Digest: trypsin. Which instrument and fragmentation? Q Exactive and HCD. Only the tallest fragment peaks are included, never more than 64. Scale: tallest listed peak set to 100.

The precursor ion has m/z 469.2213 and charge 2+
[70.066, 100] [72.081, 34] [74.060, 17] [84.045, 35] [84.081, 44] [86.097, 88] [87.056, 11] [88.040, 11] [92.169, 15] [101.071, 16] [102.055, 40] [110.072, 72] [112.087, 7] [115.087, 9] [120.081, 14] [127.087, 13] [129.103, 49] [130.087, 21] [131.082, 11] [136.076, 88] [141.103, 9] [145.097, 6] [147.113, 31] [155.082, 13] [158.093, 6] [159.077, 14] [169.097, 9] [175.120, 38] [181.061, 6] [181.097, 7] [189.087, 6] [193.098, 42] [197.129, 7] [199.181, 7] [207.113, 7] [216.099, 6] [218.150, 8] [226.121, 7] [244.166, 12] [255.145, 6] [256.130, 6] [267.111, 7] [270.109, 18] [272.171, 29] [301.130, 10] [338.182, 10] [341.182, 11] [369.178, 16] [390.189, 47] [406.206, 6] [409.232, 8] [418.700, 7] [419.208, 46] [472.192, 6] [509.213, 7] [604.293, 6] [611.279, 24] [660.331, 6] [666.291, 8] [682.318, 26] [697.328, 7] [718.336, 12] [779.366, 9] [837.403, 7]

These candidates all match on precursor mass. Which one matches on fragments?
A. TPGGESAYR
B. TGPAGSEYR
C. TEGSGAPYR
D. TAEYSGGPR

B; TGPAGSEYR. Matched b and y ions: 5 for A, 9 for B, 3 for C and 3 for D.

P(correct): 99%
Ion assignments:
70.066: immonium P
74.060: a1
84.045: immonium E-H2O
102.055: immonium E
112.087: immonium R-NH3
131.082: a2
136.076: immonium Y
158.093: y1-NH3
159.077: b2
175.120: y1
216.099: internal AGS
226.121: internal GPA
256.130: b3
338.182: y2
390.189: y7++
418.700: y8++
611.279: y5
682.318: y6
779.366: y7